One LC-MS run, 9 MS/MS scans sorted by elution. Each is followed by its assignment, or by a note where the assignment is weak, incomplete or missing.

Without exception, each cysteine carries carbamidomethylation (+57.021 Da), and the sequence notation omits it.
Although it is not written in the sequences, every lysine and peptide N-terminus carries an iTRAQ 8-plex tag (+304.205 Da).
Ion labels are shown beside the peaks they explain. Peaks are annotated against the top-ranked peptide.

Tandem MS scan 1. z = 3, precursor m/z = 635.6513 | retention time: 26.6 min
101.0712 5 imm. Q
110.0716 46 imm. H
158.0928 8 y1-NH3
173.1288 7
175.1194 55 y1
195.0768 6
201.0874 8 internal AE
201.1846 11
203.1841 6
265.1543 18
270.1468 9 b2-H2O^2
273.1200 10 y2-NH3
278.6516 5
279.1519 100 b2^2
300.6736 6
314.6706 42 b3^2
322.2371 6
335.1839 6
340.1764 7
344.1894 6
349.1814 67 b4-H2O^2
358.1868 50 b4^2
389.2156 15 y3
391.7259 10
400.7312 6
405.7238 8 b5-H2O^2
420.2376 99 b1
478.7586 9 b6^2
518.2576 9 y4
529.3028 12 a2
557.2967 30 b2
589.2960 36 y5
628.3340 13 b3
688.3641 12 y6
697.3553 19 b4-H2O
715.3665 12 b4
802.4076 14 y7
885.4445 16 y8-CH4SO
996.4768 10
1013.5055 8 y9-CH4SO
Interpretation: DHASIQM(+15.99)NVAEVDR
Confidence: almost certain
Mods: oxidation on M7 | Share of listed intensity explained: 87% | Bonds covered: 11 of 13 | Observed mass: 1903.932 Da | Order not fixed by the main ion series: I5-Q6, V12-D13

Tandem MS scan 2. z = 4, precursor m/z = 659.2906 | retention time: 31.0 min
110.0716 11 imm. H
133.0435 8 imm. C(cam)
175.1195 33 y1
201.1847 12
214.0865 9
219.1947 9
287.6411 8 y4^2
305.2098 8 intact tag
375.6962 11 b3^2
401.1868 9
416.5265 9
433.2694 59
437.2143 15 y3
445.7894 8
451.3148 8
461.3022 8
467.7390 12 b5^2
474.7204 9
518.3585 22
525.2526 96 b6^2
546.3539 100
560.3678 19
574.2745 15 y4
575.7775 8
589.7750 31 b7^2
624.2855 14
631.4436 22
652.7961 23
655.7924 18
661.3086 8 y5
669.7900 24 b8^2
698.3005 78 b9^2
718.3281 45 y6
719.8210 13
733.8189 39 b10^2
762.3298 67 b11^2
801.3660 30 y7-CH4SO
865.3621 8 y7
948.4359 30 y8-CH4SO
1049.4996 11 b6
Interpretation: RECPSDECGAGVFM(+15.99)GSHFDR
Confidence: almost certain
Mods: oxidation on M14 | Share of listed intensity explained: 61% | Bonds covered: 14 of 19 | Observed mass: 2633.133 Da | Order not fixed by the main ion series: R1-C3, P4-S5, V12-F13, F18-D19

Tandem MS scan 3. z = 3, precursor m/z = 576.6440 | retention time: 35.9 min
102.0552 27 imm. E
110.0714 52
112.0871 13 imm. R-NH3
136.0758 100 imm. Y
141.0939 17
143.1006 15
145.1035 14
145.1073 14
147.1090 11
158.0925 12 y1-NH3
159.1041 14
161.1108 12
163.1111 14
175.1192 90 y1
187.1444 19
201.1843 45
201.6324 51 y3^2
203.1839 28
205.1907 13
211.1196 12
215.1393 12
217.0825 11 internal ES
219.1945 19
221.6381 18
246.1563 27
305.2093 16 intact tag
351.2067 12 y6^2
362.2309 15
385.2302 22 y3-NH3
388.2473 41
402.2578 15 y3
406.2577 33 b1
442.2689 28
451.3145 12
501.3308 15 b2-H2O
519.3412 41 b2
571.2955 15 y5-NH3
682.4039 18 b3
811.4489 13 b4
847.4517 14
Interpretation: TLYESELADARR
Confidence: almost certain
Mods: only the fixed ones | Share of listed intensity explained: 52% | Bonds covered: 7 of 11 | Protein: Lamin B2 (Lmnb2, D3ZLC1) | Observed mass: 1726.910 Da | Order not fixed by the main ion series: S5-E6, L7-D9, A10-R11

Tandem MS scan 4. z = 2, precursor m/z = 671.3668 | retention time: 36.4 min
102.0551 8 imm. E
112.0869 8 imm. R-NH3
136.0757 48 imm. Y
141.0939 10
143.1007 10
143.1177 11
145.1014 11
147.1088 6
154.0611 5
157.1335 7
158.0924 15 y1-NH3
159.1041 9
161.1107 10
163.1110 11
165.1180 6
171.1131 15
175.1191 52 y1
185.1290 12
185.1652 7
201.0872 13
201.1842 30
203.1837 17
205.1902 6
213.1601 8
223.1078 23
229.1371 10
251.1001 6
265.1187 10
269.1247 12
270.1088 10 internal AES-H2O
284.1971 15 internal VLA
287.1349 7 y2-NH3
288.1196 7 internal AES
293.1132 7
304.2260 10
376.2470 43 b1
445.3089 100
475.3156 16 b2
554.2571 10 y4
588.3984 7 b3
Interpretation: AVLAESYER
Confidence: almost certain
Mods: only the fixed ones | Share of listed intensity explained: 39% | Bonds covered: 5 of 8 | Protein: Cytoplasmic aconitate hydratase (Aco1, Q63270) | Observed mass: 1340.719 Da | Order not fixed by the main ion series: A4-E5, S6-E8

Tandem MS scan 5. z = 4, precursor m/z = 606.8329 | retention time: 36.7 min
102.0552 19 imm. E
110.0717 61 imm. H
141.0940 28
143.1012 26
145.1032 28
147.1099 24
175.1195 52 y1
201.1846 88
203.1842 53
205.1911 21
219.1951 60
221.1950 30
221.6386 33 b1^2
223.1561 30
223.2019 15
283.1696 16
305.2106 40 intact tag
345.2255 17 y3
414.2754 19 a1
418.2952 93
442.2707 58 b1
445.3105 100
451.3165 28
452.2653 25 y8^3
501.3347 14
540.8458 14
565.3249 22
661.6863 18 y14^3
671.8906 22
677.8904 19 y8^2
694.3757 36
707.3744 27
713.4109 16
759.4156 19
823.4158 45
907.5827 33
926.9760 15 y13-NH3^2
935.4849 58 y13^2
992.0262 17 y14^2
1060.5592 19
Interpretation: HIAEEADRKYEEVAR
Confidence: highly likely
Mods: only the fixed ones | Share of listed intensity explained: 33% | Bonds covered: 5 of 14 | Observed mass: 2423.302 Da | Order not fixed by the main ion series: A3-D7, R8-E12, V13-A14

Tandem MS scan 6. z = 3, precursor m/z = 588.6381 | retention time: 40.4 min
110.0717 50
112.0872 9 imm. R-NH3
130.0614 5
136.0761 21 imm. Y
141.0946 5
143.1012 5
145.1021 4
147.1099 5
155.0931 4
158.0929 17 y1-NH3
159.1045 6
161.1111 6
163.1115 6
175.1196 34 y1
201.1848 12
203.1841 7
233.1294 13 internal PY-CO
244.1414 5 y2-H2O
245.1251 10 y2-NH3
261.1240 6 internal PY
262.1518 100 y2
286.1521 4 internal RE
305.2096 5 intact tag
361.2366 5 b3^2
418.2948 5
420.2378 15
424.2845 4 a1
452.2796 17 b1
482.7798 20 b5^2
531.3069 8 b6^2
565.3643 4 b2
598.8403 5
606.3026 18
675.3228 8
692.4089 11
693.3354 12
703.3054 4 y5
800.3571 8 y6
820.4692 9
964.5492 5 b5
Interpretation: FLRENPYYDSR
Confidence: almost certain
Mods: only the fixed ones | Share of listed intensity explained: 60% | Bonds covered: 7 of 10 | Protein: Clathrin heavy chain 1 (Cltc, P11442) | Observed mass: 1762.892 Da | Order not fixed by the main ion series: E4-N5, Y7-D9

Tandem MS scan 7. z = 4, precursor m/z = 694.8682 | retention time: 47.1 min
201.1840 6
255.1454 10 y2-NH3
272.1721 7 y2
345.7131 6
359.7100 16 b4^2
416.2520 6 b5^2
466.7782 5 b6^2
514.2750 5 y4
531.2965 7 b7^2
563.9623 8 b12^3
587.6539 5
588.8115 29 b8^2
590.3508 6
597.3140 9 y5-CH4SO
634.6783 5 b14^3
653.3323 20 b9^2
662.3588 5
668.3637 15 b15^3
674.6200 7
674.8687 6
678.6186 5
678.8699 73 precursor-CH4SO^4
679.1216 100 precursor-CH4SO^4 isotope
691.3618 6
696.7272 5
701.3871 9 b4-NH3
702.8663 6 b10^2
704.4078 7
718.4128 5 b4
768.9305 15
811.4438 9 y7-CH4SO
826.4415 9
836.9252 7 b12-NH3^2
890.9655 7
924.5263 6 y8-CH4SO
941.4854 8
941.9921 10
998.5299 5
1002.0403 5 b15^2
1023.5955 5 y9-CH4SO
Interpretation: RAGELTEDEVERVITIM(+15.99)QNPR
Confidence: almost certain
Mods: oxidation on M17 | Share of listed intensity explained: 76% | Bonds covered: 12 of 20 | Observed mass: 2775.444 Da | Order not fixed by the main ion series: R1-E4, E11-R12, V13-I14, I16-M17, Q18-N19, P20-R21

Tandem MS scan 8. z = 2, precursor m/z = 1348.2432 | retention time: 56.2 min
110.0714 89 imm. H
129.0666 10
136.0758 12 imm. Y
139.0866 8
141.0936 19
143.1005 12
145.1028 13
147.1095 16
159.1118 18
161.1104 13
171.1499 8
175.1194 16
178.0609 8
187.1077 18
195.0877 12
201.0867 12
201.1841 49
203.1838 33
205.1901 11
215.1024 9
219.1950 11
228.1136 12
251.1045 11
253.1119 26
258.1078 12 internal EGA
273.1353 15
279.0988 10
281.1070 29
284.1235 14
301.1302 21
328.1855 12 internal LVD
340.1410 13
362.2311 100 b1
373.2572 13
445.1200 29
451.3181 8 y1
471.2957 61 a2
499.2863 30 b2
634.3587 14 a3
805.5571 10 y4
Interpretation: GHYTEGAELVDSVLDVVRK
Confidence: about even
Observed mass: 2694.472 Da

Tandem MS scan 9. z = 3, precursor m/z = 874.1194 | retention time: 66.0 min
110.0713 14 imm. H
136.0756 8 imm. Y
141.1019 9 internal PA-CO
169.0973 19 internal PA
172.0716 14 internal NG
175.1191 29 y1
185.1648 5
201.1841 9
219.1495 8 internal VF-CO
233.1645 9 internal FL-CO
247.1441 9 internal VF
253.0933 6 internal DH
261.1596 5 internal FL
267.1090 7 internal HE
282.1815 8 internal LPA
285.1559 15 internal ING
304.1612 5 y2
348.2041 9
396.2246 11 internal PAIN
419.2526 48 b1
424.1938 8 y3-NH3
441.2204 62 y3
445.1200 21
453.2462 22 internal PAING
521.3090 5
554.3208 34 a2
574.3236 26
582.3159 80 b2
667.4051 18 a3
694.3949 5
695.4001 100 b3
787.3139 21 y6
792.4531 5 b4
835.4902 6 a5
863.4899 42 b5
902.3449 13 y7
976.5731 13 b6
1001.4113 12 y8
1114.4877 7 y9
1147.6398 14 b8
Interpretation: NYLPAINGIVFLVDCADHER
Confidence: almost certain
Mods: only the fixed ones | Share of listed intensity explained: 89% | Bonds covered: 14 of 19 | Protein: Small COPII coat GTPase SAR1B (Sar1b, Q5HZY2) | Observed mass: 2619.336 Da | Order not fixed by the main ion series: N7-G8, I9-F11, C15-D17

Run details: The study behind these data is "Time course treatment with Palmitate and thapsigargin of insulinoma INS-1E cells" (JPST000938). The sample was sourced from Rattus rattus. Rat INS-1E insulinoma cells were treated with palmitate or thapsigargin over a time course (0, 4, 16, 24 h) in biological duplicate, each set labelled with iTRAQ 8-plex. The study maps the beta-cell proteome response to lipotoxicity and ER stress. Sample details: material: INS-1E insulinoma cells; strain: INS-1E. Cleavage enzyme: trypsin. Acquired on LTQ Orbitrap Velos with HCD.